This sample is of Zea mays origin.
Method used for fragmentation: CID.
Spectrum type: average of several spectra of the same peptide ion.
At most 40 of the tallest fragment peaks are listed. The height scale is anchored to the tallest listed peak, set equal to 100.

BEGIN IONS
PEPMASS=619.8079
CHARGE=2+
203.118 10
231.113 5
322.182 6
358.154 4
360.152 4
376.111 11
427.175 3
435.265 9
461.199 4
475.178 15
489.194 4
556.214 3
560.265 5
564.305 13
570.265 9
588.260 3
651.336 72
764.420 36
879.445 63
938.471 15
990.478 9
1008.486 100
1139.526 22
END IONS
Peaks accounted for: 322.182 -> y2; 435.265 -> y3; 564.305 -> y4; 651.336 -> y5; 764.420 -> y6; 879.445 -> y7; 1008.486 -> y8; 1139.526 -> y9; 570.265 -> y9^2+; 231.113 -> b2; 360.152 -> b3; 475.178 -> b4; 588.260 -> b5; 990.478 -> y8-H2O; 203.118 -> a2; 560.265 -> a5; 358.154 -> int. EDI; 376.111 -> int. MED; 489.194 -> int. MEDI
Putative peptide: VMEDISEIFR
Match confidence: 99%
Modifications: none; Elemental formula: C54H87N13O18S; Explained intensity: 94%; Backbone bonds with an ion: 8 of 9; Order not fixed by the main ion series: F9-R10